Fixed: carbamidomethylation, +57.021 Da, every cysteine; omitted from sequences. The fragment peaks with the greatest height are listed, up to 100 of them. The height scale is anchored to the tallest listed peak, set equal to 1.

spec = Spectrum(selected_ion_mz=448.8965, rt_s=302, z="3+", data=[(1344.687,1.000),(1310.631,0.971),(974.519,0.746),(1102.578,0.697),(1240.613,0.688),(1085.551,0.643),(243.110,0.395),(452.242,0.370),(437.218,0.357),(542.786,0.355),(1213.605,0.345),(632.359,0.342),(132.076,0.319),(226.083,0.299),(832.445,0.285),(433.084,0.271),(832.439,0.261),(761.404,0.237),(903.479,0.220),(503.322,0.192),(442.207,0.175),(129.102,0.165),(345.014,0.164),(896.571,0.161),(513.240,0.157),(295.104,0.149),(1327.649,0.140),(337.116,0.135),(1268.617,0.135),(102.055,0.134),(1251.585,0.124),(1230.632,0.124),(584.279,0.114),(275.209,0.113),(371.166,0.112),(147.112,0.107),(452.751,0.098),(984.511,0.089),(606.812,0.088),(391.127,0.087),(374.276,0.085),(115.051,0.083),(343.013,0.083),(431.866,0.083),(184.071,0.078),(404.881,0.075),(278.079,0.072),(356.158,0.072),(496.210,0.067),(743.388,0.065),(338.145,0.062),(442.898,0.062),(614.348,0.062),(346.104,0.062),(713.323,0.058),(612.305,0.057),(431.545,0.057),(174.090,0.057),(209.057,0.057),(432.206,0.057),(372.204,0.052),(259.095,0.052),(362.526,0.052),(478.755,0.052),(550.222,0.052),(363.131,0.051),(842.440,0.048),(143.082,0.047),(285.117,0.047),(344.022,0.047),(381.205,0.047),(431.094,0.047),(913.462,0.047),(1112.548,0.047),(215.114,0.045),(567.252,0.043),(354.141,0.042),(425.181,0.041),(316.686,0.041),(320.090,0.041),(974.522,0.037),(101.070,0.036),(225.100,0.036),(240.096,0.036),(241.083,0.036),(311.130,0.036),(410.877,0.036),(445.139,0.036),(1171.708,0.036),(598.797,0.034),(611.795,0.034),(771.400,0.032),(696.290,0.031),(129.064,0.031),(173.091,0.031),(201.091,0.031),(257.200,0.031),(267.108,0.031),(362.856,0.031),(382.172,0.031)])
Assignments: 974.52 [y9] | 1102.58 [y10] | 1085.55 [y10-NH3] | 243.11 [b2] | 452.24 [y8(2+)] | 542.79 [y10-H2O(2+)] | 1213.61 [y11-NH3] | 632.36 [y5] | 226.08 [b2-NH3] | 832.44 [y7] | 761.40 [y6] | 903.48 [y8] | 503.32 [y4] | 442.21 [b4] | 129.10 [y1-H2O] | 513.24 [b5] | 102.06 [imm. E] | 1230.63 [y11] | 584.28 [b6] | 275.21 [y2] | 371.17 [b3] | 147.11 [y1] | 606.81 [y11-H2O(2+)] | 374.28 [y3] | 496.21 [b5-NH3] | 743.39 [y6-H2O] | 442.90 [precursor-H2O(3+)] | 614.35 [y5-H2O] | 713.32 [b7] | 372.20 [y6-H2O(2+)] | 259.10 [int(EE)] | 478.76 [y9-H2O(2+)] | 143.08 [int(AA)] | 381.21 [y6(2+)] | 215.11 [a2] | 567.25 [b6-NH3] | 354.14 [b3-NH3] | 425.18 [b4-NH3] | 316.69 [y5(2+)] | 101.07 [imm. Q] | 225.10 [b2-H2O] | 241.08 [int(EE-H2O)] | 696.29 [b7-NH3] | 257.20 [y2-H2O]
Candidate: NQQAAAEEEVKK 0.99
Mods: none
Theoretical neutral mass: 1343.6681 Da
Precursor error: -0.3 ppm
Explained intensity: 51%

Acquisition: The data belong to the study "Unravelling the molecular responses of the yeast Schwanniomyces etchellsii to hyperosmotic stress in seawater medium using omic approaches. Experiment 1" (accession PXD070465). The proteins had been digested by trypsin. Run on TripleTOF 6600+.